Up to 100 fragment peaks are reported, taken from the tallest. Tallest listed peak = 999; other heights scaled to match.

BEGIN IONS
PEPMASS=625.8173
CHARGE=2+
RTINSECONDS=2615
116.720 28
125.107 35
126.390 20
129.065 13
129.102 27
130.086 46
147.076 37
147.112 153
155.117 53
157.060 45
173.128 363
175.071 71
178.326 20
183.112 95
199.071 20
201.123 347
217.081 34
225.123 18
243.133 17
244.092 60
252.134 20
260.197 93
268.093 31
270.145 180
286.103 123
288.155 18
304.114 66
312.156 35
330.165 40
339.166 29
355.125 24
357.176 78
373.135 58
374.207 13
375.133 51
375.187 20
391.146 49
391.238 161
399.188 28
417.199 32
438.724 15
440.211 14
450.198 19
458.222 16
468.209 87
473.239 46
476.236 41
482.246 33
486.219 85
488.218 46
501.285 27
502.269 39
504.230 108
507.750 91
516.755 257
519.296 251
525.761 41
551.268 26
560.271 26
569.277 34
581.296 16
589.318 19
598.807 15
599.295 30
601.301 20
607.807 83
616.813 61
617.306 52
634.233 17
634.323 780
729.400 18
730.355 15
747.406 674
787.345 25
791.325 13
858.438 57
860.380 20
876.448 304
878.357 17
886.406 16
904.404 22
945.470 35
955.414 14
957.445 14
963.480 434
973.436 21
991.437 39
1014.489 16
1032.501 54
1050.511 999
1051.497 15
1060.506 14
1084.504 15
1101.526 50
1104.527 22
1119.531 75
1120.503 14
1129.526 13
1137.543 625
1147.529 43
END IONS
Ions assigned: 147.112 = y1 | 260.197 = y2 | 391.238 = y3 | 519.296 = y4 | 634.323 = y5 | 747.406 = y6 | 374.207 = y6++ | 876.448 = y7 | 438.724 = y7++ | 963.480 = y8 | 482.246 = y8++ | 1050.511 = y9 | 525.761 = y9++ | 1137.543 = y10 | 569.277 = y10++ | 201.123 = b2 | 288.155 = b3 | 375.187 = b4 | 504.230 = b5 | 991.437 = b9 | 1104.527 = b10 | 129.102 = y1-H2O | 130.086 = y1-NH3 | 501.285 = y4-H2O | 502.269 = y4-NH3 | 729.400 = y6-H2O | 858.438 = y7-H2O | 945.470 = y8-H2O | 473.239 = y8-H2O++ | 1032.501 = y9-H2O | 516.755 = y9-H2O++ | 1119.531 = y10-H2O | 560.271 = y10-H2O++ | 183.112 = b2-H2O | 270.145 = b3-H2O | 357.176 = b4-H2O | 486.219 = b5-H2O | 973.436 = b9-H2O | 173.128 = a2 | 476.236 = a5 | 616.813 = p-H2O++ | 147.076 = internal-SS-CO | 157.060 = internal-SS-H2O | 175.071 = internal-SS | 199.071 = internal-SE-H2O | 217.081 = internal-SE | 225.123 = internal-EI-H2O | 243.133 = internal-EI | 244.092 = internal-DQ | 286.103 = internal-SSE-H2O | 304.114 = internal-SSE | 312.156 = internal-SEI-H2O | 330.165 = internal-SEI | 375.133 = internal-DQM | 391.146 = internal-SSSE | 417.199 = internal-SSEI | 488.218 = internal-IDQM
Proposed sequence: LSSSEIDQMIK (confident, 99%)
PTMs: none
Molecular formula: C52H91N13O20S
Mass error: -1.9 ppm
Bond coverage: 10 of 10
Observed mass: 1249.620 Da
Stretches of unproven order: none

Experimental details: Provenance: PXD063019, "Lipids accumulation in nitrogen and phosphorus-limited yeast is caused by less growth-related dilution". Species listed for the study: Yarrowia lipolytica and Rhodotorula toruloides. Recorded for this sample: strain: IFO0880; material: cells; method: label-free data-dependent acquisition, Orbitrap Fusion Lumos. The digesting enzyme was trypsin. Fragmentation type: HCD.